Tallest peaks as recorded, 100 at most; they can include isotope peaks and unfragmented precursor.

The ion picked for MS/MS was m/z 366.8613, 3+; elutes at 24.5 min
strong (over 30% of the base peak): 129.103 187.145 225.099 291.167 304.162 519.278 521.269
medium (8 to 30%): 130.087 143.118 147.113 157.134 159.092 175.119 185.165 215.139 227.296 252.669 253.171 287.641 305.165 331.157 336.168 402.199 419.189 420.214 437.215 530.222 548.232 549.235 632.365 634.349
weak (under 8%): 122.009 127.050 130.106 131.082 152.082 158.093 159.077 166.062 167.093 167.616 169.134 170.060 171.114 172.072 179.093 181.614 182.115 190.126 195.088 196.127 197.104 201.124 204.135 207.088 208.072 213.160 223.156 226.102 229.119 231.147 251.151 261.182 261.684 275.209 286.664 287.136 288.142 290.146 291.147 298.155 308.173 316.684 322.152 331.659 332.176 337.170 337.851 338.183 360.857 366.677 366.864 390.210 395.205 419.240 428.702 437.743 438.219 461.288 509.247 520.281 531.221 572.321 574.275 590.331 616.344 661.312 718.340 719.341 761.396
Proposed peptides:
  SHLGNEWKK | 90%
PTMs: none
Chemical formula: C49H75N15O14
Intensity explained: 17%
Bonds covered: 8 of 8
Protein match: Small ribosomal subunit protein uS12y (RPS23B, P49201)
Position in protein: 30-38
Peak assignments: 225.099 -> b_2 | 129.103 -> y_1-H2O | 147.113 -> y_1 | 159.092 -> imm W | 130.087 -> y_1-NH3 | 761.396 -> y_6 | 338.183 -> b_3 | 197.104 -> a_2 | 275.209 -> y_2 | 395.205 -> b_4 | 337.851 -> y_8^3+ | 461.288 -> y_3 | 437.743 -> y_7^2+ | 572.321 -> y_4-H2O | 509.247 -> b_5 | 231.147 -> y_3^2+ | 286.664 -> y_4-H2O^2+ | 130.106 -> y_1-H2O isotope | 590.331 -> y_4 | 360.857 -> precursor-H2O^3+ | 207.088 -> b_2-H2O | 366.864 -> precursor^3+ | 226.102 -> b_2 isotope

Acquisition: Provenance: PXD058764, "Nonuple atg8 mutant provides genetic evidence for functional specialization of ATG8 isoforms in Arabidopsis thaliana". Sample origin: Arabidopsis thaliana. Experimental condition: strain: Col-0; material: seedlings, 7-day-old; extract: streptavidin pull-down of biotinylated proteins, on-bead trypsin digest. The digest was prepared with trypsin. Recorded with HCD fragmentation (instrument: Orbitrap Exploris 480).